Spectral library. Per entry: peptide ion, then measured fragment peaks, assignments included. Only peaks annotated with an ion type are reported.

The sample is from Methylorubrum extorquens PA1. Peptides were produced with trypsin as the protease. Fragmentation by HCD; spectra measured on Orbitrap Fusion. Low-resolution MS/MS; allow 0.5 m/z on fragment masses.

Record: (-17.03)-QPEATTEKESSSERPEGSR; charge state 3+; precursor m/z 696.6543
181.01: 6.9% = a2
209.09: 7.7% = b2
338.02: 36.5% = b3
351.08: 8.4% = y6^2+
492.24: 8.8% = b5-H2O
510.14: 18.1% = b5
542.87: 6.6% = b10^2+
545.28: 18.3% = y5
546.31: 56.4% = y10^2+
560.64: 15.8% = y15^3+
584.26: 26.9% = y16^3+
601.81: 7.6% = y11-H2O^2+
610.85: 23.1% = y11^2+
675.07: 59.2% = y12^2+
690.89: 100.0% = parent-H2O^3+
722.35: 7.7% = b7-H2O
739.56: 28.0% = y13^2+
772.27: 8.7% = b14^2+
790.15: 93.9% = y14^2+
840.70: 71.0% = y15^2+
876.04: 10.5% = y16^2+
940.58: 8.2% = y17^2+
957.78: 9.6% = b18^2+
Conf.: very high

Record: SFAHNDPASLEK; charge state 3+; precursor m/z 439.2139
110.22: 22.8% = imm(H)
120.18: 61.1% = imm(F)
147.14: 22.5% = y1
207.04: 100.0% = a2
276.14: 19.1% = y2
385.28: 19.6% = b7^2+
389.34: 10.6% = y3
476.30: 37.6% = y4
505.90: 33.0% = y9^2+
547.38: 22.0% = y5
644.40: 39.9% = y6
645.44: 13.4% = y6 13C
672.31: 42.8% = b6
673.36: 12.9% = b6 13C
873.55: 11.7% = y8
Conf.: very high

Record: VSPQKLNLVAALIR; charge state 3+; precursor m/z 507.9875
157.02: 4.7% = y1-H2O
159.08: 38.7% = a2
175.07: 10.8% = y1
187.02: 24.4% = b2
272.19: 7.0% = y5^2+
288.11: 6.1% = y2
383.37: 35.4% = y3-H2O
401.22: 11.7% = y3
446.12: 29.8% = y12^3+
472.26: 24.0% = y4
543.37: 100.0% = y5
544.35: 18.1% = y5 13C
555.86: 15.1% = y10^2+
620.03: 10.2% = y11^2+
642.51: 27.4% = y6
643.48: 6.8% = y6 13C
668.65: 64.8% = y12^2+
712.07: 13.5% = y13^2+
755.58: 7.5% = y7
869.58: 16.5% = y8
870.62: 7.0% = y8 13C
880.59: 4.1% = b8
982.70: 21.4% = y9
983.59: 5.3% = y9 13C
1110.84: 13.4% = y10
1111.86: 6.0% = y10 13C
Conf.: very high

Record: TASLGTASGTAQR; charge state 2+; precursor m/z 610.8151
145.13: 21.4% = a2
173.03: 53.3% = b2
175.03: 8.9% = y1
242.08: 48.4% = b3-H2O
260.08: 32.8% = b3
286.23: 7.0% = y2-NH3
374.25: 7.4% = y3
412.32: 8.3% = b5-H2O
430.21: 9.6% = b5
532.28: 31.5% = y5
551.28: 5.8% = y12-H2O^2+
584.39: 7.4% = b7-H2O
601.95: 26.5% = parent-H2O^2+
619.42: 43.5% = y6
690.39: 44.2% = y7
691.31: 12.4% = y7 13C
791.44: 35.6% = y8
792.32: 9.6% = y8 13C
848.46: 100.0% = y9
849.45: 25.8% = y9 13C
961.61: 9.2% = y10
1048.65: 9.5% = y11
1049.63: 7.7% = y11 13C
Conf.: very high

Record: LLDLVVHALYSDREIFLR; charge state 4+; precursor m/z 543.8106
199.13: 53.4% = a2
227.13: 15.3% = b2
342.25: 10.4% = b3
507.43: 50.0% = y12^3+
518.39: 4.9% = y8^2+
530.36: 6.7% = y4-H2O
540.49: 28.5% = y13^3+
573.62: 29.2% = y14^3+
611.11: 18.9% = y15^3+
649.56: 76.7% = y16^3+
656.32: 11.0% = y10^2+
687.32: 25.8% = y17^3+
692.04: 81.0% = y11^2+
760.70: 100.0% = y12^2+
810.19: 82.6% = y13^2+
859.80: 40.1% = y14^2+
Conf.: very high

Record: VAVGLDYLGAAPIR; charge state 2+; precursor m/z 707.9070
143.19: 30.2% = a2
171.04: 95.3% = b2
270.16: 15.9% = b3
385.24: 29.0% = y3
456.42: 13.2% = y4
566.33: 20.2% = y6-H2O
584.36: 100.0% = y6
697.28: 31.5% = y7
698.35: 11.9% = y7 13C
975.65: 16.0% = y9
1088.61: 12.6% = y10
1145.76: 53.7% = y11
Conf.: very high